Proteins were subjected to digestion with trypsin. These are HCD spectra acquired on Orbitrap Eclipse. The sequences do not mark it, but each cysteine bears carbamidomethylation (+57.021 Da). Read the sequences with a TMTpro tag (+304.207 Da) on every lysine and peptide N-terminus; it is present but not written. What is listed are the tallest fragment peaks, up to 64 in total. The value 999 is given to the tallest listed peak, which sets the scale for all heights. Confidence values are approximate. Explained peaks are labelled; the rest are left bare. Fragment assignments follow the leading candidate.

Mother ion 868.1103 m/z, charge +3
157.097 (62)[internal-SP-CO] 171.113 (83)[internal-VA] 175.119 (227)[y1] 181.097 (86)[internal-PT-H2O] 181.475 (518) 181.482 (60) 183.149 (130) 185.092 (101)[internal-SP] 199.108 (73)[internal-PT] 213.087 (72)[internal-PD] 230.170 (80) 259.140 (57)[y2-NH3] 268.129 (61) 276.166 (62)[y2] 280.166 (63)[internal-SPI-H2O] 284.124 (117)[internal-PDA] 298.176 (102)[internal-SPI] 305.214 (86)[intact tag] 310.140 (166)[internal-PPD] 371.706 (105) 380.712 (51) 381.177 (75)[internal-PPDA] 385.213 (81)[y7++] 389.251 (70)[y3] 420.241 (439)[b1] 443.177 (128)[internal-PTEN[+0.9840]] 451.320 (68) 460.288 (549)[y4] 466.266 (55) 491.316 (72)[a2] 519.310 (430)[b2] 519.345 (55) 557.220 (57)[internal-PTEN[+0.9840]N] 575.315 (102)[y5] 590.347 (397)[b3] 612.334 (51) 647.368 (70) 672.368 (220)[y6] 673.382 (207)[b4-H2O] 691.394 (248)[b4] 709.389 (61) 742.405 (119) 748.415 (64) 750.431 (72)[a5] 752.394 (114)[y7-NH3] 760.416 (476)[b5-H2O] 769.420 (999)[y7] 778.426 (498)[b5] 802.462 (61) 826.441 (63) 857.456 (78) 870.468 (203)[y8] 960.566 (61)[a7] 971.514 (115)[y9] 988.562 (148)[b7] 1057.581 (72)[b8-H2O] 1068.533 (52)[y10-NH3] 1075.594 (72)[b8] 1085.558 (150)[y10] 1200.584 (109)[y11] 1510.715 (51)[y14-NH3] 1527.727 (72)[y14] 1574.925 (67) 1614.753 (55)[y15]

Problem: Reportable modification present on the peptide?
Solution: Yes. To report: deamidation on N12.

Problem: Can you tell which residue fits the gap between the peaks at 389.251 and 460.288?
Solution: The spacing of 71.037 matches alanine (A), whose residue mass is 71.037.

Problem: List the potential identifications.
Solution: DVATSPISPTEN[+0.9840]NTTPPDALTR, 98%

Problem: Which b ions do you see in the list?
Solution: b1, b2, b3, b4, b5, b7 and b8.

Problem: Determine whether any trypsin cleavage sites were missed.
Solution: Count: 0.